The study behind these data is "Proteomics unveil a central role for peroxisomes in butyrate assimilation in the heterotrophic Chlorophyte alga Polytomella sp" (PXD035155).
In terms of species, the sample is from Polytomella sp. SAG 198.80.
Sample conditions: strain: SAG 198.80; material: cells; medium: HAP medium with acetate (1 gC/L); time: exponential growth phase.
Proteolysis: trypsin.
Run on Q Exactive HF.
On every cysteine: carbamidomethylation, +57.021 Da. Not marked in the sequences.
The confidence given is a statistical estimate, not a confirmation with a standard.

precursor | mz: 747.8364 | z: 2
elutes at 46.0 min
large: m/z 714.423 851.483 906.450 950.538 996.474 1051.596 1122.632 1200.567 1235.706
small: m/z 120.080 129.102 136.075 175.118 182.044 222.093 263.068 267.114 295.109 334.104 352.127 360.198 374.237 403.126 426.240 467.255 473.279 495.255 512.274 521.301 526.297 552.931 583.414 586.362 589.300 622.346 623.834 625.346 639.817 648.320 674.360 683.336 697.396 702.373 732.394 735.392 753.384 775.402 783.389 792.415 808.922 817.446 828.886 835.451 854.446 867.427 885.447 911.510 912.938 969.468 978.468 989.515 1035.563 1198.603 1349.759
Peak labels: 374.24 y3, 521.30 y4, 622.35 y5, 753.38 y6, 867.43 y7, 996.47 y8, 1200.57 y10, 295.11 b2, 352.13 b3, 129.10 y1-H2O, 978.47 y8-H2O, 267.11 a2, 120.08 Imm-F, 136.08 Imm-Y
Leading candidate: MYGFENMTFNIK
Conf.: 99%
Calculated monoisotopic mass: 1493.6683 Da
Intensity explained: 19%
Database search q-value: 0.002
From protein: V-type proton ATPase subunit (PPAR00522_LOCUS22465, A0A7S0VQI3)
Measured neutral mass: 1493.658 Da
Residues the ladder does not order: M1-Y2, N10-K12